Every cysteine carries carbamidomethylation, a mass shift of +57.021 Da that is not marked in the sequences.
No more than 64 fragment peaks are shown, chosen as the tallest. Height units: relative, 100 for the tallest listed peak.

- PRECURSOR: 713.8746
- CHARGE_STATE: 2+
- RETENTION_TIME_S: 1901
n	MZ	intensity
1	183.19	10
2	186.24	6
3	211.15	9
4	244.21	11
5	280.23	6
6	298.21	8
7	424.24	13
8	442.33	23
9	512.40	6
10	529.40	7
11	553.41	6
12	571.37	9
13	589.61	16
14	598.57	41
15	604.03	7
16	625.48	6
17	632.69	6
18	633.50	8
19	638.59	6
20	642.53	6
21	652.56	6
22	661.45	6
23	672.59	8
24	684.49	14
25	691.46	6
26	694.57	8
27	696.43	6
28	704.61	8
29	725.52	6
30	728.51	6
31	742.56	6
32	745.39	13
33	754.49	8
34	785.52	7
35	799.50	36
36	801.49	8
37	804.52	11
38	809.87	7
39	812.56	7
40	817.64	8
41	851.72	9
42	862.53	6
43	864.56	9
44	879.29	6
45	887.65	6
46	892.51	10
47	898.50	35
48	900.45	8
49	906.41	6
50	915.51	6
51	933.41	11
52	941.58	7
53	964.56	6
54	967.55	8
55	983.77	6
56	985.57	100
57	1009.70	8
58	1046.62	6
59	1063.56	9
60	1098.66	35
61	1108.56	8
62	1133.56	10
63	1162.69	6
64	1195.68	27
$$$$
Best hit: SGSPLSVDLEPTPK (0.99)
Modified residues: none
Calculated mass: 1425.7351 Da
Precursor error: -0.3 ppm
Share of listed intensity explained: 51%
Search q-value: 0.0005
Assignments:
y2: 244.21
b5-H2O: 424.24
y4 or b5: 442.33
b6: 529.40
y5-H2O: 553.41
y5: 571.37
y11-H2O 2+: 589.61
y11 2+: 598.57
y6: 684.49
b8-H2O: 725.52
y7: 799.50
y8: 898.50
y9: 985.57
y10: 1098.66
y11: 1195.68

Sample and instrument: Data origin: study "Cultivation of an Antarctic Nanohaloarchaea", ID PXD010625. Conditions of this sample: run type: fraction series; organism: Candidatus Nanohaloarchaeum antarcticus with Halorubrum lacusprofundi (enrichment co-culture); material: cells (whole cell protein extract); extract: SDS-PAGE gel slice, in-gel trypsin digest; fraction: gel slice below 52 kDa. The peptides come from proteins digested with trypsin. Acquired on Orbitrap Fusion Lumos. MS2 resolution: low (0.5 m/z tolerance).